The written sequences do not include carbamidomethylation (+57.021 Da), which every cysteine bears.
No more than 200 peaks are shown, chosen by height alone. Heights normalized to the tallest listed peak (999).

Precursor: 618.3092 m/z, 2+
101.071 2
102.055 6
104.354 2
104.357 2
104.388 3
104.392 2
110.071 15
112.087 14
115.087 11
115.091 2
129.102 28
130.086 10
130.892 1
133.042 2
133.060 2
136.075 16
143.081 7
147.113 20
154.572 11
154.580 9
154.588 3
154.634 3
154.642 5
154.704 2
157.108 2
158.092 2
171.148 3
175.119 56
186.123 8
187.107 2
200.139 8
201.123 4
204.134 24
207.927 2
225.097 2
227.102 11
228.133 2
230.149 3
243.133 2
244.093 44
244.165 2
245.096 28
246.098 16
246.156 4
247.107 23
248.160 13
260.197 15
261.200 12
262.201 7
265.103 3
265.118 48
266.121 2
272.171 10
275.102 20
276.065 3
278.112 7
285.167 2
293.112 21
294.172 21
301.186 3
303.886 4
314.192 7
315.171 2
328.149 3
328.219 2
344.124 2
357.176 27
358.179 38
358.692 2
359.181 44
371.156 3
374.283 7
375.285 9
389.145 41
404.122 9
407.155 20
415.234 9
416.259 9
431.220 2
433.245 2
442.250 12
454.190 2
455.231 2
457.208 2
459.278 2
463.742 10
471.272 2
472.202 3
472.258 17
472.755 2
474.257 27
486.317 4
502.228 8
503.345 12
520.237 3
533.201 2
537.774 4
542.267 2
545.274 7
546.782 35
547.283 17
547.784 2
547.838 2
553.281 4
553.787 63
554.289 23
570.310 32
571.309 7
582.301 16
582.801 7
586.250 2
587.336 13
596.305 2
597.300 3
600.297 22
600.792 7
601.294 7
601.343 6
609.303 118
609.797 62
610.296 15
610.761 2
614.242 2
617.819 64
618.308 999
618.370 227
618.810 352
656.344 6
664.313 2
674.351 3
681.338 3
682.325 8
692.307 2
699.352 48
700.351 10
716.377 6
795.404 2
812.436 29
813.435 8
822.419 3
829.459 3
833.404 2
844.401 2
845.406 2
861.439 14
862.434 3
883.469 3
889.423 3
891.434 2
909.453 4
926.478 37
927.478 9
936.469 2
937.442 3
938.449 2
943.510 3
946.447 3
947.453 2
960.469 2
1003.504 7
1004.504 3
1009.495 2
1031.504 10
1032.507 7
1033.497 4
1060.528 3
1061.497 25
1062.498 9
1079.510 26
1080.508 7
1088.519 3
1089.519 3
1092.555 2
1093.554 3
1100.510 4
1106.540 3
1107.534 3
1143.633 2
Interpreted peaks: 101.071 is imm Q; 102.055 is a1; 112.087 is imm R-NH3; 136.075 is imm Y; 157.108 is y1-H2O; 158.092 is y1-NH3; 175.119 is y1; 200.139 is NL-CO internal; 228.133 is NL internal; 243.133 is LE internal; 265.118 is a2; 266.121 is a2+i; 275.102 is b2-H2O; 278.112 is YN internal; 285.167 is QR internal; 293.112 is b2; 294.172 is y4²⁺; 314.192 is y2-NH3; 357.176 is NLE internal; 358.692 is y5²⁺; 389.145 is b3-H2O; 407.155 is b3; 415.234 is y6²⁺; 442.250 is y3-NH3; 459.278 is y3; 463.742 is y7-NH3²⁺; 472.258 is y7²⁺; 472.755 is y7²⁺+i; 502.228 is b4-H2O; 520.237 is b4; 542.267 is EQQR internal; 545.274 is y8-NH3²⁺; 553.787 is y8²⁺; 554.289 is y8²⁺+i; 570.310 is y4-NH3; 571.309 is y4-NH3+i; 587.336 is y4; 609.303 is prec-H2O²⁺; 609.797 is prec-NH3²⁺; 610.296 is prec-NH3²⁺+i; 618.308 is prec²⁺; 618.810 is prec²⁺+i; 699.352 is y5-NH3; 700.351 is y5-NH3+i; 716.377 is y5; 812.436 is y6-NH3; 813.435 is y6-NH3+i; 829.459 is y6; 926.478 is y7-NH3; 927.478 is y7-NH3+i; 943.510 is y7; 1033.497 is a8; 1061.497 is b8; 1062.498 is b8+i
Putative peptide: EYNLEQQRR [high]
Elemental formula: C51H82N18O18
Theoretical neutral mass: 1234.6054 Da
Bonds covered: 7 of 8
From protein: E3 ubiquitin-protein ligase HUWE1 (HUWE1, Q7Z6Z7)
Location: 3647-3655
Taxon: Homo sapiens

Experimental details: Species: Homo sapiens. The sample: material: right atrium biopsy; clinical group: mitral valve regurgitation; fraction: 1. The proteins were cleaved with trypsin. These are HCD spectra acquired on Q Exactive.